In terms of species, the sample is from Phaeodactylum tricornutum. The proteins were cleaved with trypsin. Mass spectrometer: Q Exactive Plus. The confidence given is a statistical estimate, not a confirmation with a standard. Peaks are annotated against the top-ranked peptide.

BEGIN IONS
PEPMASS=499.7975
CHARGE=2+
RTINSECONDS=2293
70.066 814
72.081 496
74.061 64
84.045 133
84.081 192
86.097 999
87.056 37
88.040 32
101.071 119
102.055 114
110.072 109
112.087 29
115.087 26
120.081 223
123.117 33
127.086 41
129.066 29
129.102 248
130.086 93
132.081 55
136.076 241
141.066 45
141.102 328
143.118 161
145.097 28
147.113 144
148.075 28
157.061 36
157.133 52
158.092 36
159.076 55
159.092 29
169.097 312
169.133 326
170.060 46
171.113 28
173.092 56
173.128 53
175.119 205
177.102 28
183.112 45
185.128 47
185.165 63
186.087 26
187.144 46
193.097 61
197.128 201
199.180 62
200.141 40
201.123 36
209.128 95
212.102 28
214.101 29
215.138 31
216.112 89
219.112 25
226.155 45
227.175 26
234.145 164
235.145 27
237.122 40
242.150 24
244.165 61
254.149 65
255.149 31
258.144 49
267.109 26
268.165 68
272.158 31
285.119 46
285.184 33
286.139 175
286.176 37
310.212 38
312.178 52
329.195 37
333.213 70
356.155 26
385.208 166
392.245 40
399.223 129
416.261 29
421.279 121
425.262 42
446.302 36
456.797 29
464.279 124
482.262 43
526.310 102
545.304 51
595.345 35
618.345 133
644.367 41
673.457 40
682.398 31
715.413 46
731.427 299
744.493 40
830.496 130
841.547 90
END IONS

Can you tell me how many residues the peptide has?
It has 9 residues.

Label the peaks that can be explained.
70.07,immonium P
72.08,immonium V
84.08,immonium K-NH3
86.10,immonium L/I
129.10,y1-H2O
130.09,y1-NH3
141.10,a2
147.11,y1
169.10,b2
169.13,internal PV-CO
197.13,internal PV
215.14,y4-NH3²⁺
234.15,y2
258.14,internal ID(+57.02)-CO
268.17,b3
286.14,internal ID(+57.02)
310.21,internal PVI
333.21,y3
385.21,internal VID(+57.02)
399.22,internal ID(+57.02)L
446.30,y4
464.28,y8²⁺
482.26,internal PVID(+57.02)
595.35,internal PVID(+57.02)L
618.35,y5
731.43,y6
830.50,y7

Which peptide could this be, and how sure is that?
APVID(+57.02)LVSK
Posterior probability: 0.90

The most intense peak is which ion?
m/z 86.097 = immonium L/I; the immonium ion of leucine or isoleucine.

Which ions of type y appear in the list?
y1, y2, y3, y4, y5, y6, y7 and y8.

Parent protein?
Large ribosomal subunit protein uL15/eL18 domain-containing protein (PTTT1_LOCUS5168, A0A8J9WZ82), residues 97 to 105.